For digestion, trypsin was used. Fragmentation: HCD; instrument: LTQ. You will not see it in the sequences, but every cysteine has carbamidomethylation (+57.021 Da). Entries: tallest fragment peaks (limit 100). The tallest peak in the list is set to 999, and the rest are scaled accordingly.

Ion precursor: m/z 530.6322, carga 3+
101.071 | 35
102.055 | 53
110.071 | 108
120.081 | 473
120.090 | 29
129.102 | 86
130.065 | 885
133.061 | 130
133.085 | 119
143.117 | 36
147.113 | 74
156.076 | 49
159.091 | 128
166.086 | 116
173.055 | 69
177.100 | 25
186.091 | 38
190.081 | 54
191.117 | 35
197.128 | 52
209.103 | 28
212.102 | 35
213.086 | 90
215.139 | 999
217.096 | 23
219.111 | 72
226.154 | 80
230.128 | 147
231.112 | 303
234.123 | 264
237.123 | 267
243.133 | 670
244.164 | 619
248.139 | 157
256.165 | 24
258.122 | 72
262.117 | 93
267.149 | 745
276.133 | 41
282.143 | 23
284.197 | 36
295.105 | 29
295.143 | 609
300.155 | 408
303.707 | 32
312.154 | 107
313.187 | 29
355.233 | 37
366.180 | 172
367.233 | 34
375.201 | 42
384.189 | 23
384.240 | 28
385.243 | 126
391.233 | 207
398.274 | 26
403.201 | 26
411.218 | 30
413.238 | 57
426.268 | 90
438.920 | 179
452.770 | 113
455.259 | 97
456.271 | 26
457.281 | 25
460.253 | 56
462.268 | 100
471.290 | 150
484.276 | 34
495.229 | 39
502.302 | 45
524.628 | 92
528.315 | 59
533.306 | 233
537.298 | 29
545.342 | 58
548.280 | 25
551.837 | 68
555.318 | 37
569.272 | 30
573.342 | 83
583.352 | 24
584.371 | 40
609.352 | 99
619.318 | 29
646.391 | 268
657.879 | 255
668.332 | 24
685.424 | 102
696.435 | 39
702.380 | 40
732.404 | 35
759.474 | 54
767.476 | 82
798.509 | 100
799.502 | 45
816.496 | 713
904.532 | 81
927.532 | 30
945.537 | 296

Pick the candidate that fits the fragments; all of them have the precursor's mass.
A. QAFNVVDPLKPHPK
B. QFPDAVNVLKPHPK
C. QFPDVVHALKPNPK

Answer: C
b and y ions matched in the spectrum: 4 for A, 7 for B and 14 for C.

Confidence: confident
Assignments:
* 244.164 = y_2
* 120.081 = immonium F
* 657.879 = y_12²⁺
* 438.920 = y_12³⁺
* 248.139 = a_2
* 452.770 = y_8²⁺
* 110.071 = immonium H
* 609.352 = y_11²⁺
* 455.259 = y_4
* 524.628 = precursor-H2O³⁺
* 129.102 = y_1-H2O
* 767.476 = y_7
* 904.532 = y_8
* 226.154 = y_2-H2O
* 147.113 = y_1
* 258.122 = b_2-H2O
* 551.837 = y_10²⁺
* 502.302 = y_9²⁺
* 276.133 = b_2
* 696.435 = y_6
* 101.071 = a_1
* 569.272 = b_5-H2O
* 384.240 = y_7²⁺
* 403.201 = b_7-H2O²⁺
* 668.332 = b_6-H2O
* 583.352 = y_5